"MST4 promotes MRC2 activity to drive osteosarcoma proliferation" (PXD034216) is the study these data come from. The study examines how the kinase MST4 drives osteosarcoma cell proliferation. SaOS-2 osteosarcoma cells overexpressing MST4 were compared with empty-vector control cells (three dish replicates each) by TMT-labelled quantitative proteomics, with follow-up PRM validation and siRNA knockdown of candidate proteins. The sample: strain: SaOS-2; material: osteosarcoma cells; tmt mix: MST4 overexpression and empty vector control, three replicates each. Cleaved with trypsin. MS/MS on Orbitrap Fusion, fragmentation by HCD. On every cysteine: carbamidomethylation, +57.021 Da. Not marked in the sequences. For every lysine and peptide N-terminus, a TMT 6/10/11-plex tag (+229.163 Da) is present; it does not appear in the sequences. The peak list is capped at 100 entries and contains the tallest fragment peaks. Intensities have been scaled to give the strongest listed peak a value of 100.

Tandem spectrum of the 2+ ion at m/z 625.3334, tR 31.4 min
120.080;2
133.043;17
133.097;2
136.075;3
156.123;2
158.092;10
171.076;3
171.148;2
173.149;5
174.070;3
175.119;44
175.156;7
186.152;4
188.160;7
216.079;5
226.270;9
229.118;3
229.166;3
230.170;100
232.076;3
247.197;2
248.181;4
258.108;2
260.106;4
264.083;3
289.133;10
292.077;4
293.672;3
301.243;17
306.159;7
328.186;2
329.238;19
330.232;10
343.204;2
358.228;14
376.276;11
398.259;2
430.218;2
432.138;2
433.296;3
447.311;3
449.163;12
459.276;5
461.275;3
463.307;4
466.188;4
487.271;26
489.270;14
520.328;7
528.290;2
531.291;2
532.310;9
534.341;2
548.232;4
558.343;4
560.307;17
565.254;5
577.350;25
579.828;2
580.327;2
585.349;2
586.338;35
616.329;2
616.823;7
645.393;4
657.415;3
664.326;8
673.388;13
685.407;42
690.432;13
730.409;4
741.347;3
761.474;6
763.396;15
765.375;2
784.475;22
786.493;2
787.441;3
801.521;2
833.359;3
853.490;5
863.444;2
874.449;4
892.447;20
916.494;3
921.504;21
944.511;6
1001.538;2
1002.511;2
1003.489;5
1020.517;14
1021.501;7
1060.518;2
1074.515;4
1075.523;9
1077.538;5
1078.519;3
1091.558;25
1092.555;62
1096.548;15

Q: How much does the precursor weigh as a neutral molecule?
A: The m/z less the proton mass (1.00728), all multiplied by 2, is 1248.652 Da.

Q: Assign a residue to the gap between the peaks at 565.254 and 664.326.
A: The gap is 99.072, which matches valine (V), residue mass 99.068.

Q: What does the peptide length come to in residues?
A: 8 residues long.

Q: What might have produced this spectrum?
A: QEVVVCMR - confident

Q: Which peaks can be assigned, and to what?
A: imm(C(cam)) (133.043); y1-NH3 (158.092); y1 (175.119); whole tag (230.170); y2-NH3 (289.133); y2 (306.159); internal EVV (328.186); a1 (330.232); b1 (358.228); y3-NH3 (449.163); a2 (459.276); y3 (466.188); b2 (487.271); y4-NH3 (548.232); a3 (558.343); y4 (565.254); b3 (586.338); precursor-H2O(2+) (616.329); precursor-NH3(2+) (616.823); a4 (657.415); y5 (664.326); b4 (685.407); y6 (763.396); b5 (784.475); b6 (944.511)

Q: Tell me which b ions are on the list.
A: b1, b2, b3, b4, b5 and b6.

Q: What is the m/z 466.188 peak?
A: m/z 466.188 represents y3, namely the last 3 residues (CMR), charge 1+.

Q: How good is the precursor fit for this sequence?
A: Error in ppm: +0.1 (calculated m/z 625.3334).